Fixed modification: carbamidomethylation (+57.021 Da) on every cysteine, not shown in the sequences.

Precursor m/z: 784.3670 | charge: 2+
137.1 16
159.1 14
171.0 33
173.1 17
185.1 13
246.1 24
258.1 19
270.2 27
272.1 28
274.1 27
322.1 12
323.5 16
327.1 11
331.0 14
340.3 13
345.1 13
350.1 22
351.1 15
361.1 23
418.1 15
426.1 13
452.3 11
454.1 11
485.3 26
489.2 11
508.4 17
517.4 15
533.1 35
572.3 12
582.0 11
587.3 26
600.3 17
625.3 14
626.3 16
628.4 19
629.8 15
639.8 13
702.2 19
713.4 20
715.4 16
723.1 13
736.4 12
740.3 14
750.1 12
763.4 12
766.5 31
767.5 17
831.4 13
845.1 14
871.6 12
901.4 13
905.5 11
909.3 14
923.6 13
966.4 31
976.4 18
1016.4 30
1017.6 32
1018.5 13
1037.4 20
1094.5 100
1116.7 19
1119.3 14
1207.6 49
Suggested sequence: SLCIGATYDVTDSR[Label:13C(6)15N(4)] - very high, 99%
Mods: a heavy SILAC label on R14 | Chemical formula: C58[13C]6H104N14[15N]4O25S | Error: -1.8 ppm | Bonds covered: 8 of 13 | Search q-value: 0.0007 | Species: Homo sapiens | Precursor neutral mass: 1566.719 Da | Residues whose order the peaks leave open: S1-C3, T7-Y8, V10-D12
Peak annotations:
173.1,a2
185.1,y1
272.1,y2
361.1,b3
587.3,y5
702.2,y6
966.4,y8
1037.4,y9
1094.5,y10
1207.6,y11

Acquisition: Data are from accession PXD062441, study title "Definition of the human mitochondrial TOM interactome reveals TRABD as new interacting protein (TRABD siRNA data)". Sample organism: Homo sapiens. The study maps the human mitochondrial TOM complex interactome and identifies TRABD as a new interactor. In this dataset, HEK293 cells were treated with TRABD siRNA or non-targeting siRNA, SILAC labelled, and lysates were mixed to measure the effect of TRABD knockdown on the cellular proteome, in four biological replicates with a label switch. Recorded for this sample: strain: HEK293 Flp-In T-REx; material: whole cell lysate; medium: SILAC DMEM high glucose with 10% dialyzed FBS; time: 72 h after siRNA transfection; silac mix: TRABD siRNA versus non-targeting siRNA. Protease: trypsin. Instrument: Orbitrap Ascend; fragmentation: HCD. The fragment scans are low resolution (about ±0.5 m/z).